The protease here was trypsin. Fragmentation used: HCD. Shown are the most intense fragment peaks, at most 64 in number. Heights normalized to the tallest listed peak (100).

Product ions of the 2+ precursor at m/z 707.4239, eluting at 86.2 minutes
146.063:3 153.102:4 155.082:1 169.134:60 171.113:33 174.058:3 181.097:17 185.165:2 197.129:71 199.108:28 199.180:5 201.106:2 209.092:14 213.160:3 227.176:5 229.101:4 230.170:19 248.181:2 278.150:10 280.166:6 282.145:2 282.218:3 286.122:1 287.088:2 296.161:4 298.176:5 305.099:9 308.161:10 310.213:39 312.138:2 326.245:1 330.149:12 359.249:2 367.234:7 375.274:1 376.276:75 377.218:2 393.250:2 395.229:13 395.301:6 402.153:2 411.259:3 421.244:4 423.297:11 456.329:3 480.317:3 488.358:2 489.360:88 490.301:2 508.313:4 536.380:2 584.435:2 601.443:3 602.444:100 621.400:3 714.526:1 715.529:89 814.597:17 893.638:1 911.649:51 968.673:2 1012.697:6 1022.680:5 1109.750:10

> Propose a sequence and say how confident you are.
[+42.0106]-MMPTPVILLK[+229.1629]
Probability correct: 0.99
Close rivals: none found

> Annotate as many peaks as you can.
y3 at 602.44, y4 at 715.53, y2 at 489.36, y1 at 376.28, PV internal at 197.13, PV-CO internal at 169.13, y6 at 911.65, PVI internal at 310.21, PT-CO internal at 171.11, PT internal at 199.11, intact tag at 230.17, y5 at 814.60, PT-H2O internal at 181.10, PTPV internal at 395.23, MPT internal at 330.15, PVIL internal at 423.30, PTP-H2O internal at 278.15, y8 at 1109.75, b2 at 305.10, TPV-H2O internal at 280.17, y7 at 1012.70, TPV internal at 298.18, IL-CO internal at 199.18, IL internal at 227.18, PTPVI internal at 508.31, PTP internal at 296.16, MP internal at 229.10, y6(2+) at 456.33, a1 at 146.06, b1 at 174.06, PTPVIL internal at 621.40, VI internal at 213.16, TPVI internal at 411.26, VI-CO internal at 185.17, b3 at 402.15, MP-CO internal at 201.11, PVILL internal at 536.38, y1-NH3 at 359.25, y3-H2O at 584.44, b2-H2O at 287.09, MPT-H2O internal at 312.14, VIL internal at 326.25

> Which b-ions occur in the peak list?
b1, b2 and b3.

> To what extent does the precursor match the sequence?
theoretical_mz=707.4242; error=-0.4 ppm.